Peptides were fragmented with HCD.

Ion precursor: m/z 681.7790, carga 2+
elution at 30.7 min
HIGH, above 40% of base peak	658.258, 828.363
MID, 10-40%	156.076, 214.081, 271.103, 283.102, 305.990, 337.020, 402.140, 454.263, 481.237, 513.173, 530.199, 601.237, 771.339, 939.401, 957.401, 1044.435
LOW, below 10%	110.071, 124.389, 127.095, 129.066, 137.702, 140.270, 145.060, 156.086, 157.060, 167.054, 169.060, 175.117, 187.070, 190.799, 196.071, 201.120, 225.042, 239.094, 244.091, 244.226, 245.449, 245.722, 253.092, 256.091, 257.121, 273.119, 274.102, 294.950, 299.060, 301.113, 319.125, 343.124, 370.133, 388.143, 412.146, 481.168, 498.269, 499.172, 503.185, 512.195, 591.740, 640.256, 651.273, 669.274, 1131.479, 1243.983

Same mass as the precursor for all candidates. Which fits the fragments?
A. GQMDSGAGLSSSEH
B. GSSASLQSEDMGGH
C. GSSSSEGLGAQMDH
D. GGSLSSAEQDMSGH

C, which is GSSSSEGLGAQMDH. b and y ions matched to peaks: 1 for A, 3 for B, 13 for C and 1 for D.

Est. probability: 99%
Explained peaks: imm(H) = 110.071 | internal GA = 129.066 | b2 = 145.060 | y1 = 156.076 | internal EG-H2O = 169.060 | internal EG = 187.070 | b3-H2O = 214.081 | y2-H2O = 253.092 | internal SEG-H2O = 256.091 | internal GAQ = 257.121 | y2 = 271.103 | internal SEG = 274.102 | b4-H2O = 301.113 | b4 = 319.125 | b5-H2O = 388.143 | y3 = 402.140 | y4-H2O = 512.195 | y4-NH3 = 513.173 | y4 = 530.199 | y5 = 601.237 | y6-H2O = 640.256 | y6 = 658.258 | y7 = 771.339 | y8 = 828.363 | y9-H2O = 939.401 | y9 = 957.401 | y10 = 1044.435 | y11 = 1131.479